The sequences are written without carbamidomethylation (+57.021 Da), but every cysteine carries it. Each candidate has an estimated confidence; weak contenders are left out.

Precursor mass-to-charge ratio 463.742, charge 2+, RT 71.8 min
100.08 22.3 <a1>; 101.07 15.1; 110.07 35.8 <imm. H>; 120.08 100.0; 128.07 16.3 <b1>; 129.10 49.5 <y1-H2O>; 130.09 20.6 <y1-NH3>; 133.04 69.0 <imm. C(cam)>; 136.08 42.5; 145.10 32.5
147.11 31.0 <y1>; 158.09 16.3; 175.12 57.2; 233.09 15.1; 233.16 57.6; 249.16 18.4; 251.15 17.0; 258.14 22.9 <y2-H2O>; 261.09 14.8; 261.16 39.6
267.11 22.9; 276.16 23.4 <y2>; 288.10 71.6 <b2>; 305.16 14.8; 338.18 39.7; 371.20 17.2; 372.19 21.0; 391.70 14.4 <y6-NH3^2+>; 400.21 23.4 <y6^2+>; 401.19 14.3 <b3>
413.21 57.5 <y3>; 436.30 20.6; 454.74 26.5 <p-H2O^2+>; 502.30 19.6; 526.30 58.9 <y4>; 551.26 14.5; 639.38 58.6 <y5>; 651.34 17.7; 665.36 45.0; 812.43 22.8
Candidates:
1. [+27.9949]-VCLLHEK	0.90
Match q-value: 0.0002; Observed mass: 925.469 Da; Order not shown by the fragments: none

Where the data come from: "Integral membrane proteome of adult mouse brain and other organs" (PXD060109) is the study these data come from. Species of origin: Mus musculus. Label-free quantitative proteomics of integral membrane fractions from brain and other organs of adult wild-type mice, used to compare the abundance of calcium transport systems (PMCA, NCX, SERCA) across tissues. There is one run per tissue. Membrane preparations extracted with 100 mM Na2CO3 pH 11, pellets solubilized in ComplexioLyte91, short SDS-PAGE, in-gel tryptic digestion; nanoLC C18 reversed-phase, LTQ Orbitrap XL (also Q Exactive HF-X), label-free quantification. Sample details: genotype: wild type; material: skeletal muscle; extract: integral membrane fraction (carbonate-extracted); time: adult. Digestion of the proteins employed trypsin.